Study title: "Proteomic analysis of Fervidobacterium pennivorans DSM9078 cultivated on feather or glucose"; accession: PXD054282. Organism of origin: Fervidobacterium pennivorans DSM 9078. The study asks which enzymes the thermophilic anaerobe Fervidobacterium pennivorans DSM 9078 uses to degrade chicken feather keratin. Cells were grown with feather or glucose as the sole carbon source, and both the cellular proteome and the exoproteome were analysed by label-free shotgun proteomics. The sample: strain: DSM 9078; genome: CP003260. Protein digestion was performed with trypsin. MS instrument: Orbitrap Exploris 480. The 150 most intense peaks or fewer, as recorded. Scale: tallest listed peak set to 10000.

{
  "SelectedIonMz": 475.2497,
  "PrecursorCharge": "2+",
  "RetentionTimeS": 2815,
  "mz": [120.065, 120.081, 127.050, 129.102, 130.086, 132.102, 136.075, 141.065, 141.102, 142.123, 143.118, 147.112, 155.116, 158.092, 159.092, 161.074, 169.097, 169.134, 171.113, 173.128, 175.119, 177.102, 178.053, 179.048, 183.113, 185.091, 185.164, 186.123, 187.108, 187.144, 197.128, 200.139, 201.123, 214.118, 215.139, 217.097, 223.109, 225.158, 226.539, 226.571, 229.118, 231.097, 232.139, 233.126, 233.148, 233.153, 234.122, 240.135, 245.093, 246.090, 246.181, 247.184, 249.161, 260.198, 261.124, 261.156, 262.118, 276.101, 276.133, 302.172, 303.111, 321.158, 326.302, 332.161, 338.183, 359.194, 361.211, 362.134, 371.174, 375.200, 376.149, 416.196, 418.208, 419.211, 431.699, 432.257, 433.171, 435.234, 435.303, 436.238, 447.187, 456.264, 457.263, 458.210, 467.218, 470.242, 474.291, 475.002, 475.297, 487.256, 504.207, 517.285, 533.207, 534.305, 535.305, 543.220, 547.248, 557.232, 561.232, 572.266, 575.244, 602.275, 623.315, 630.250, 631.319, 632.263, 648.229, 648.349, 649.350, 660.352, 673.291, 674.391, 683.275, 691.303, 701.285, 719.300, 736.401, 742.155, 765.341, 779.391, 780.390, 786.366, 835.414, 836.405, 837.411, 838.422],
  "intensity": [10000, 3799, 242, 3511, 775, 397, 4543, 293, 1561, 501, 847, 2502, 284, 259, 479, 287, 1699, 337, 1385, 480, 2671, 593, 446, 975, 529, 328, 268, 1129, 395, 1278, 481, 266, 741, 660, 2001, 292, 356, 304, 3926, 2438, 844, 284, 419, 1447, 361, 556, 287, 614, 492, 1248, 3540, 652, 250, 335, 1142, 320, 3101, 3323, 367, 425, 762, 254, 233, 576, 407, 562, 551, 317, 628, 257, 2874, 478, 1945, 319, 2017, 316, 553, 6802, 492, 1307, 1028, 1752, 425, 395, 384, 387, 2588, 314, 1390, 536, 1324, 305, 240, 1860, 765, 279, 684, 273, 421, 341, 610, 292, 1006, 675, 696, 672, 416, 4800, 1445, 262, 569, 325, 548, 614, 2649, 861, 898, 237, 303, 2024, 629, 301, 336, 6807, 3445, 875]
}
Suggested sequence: LGMNVPYR
Conf.: confident, 99%
Mods: none; Chemical formula: C42H68N12O11S; Monoisotopic mass: 948.4851 Da; Precursor error: -0.3 ppm; Backbone bonds with an ion: 7 of 7; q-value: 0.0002; Protein: Metal-dependent phosphoesterase, PHP family (Ferpe_0949, H9UC16); Observed mass: 948.485 Da
Peak identities: 175.119: y1 | 338.183: y2 | 435.234: y3 | 534.305: y4 | 648.349: y5 | 779.391: y6 | 836.405: y7 | 171.113: b2 | 416.196: b4 | 158.092: y1-NH3 | 321.158: y2-NH3 | 418.208: y3-NH3 | 631.319: y5-NH3 | 143.118: a2 | 303.111: internal-GMN | 136.075: Y immonium | 419.211: y3-NH3 13C | 436.238: y3 13C | 535.305: y4 13C | 649.350: y5 13C | 780.390: y6 13C | 837.411: y7 13C | 838.422: y7 13C2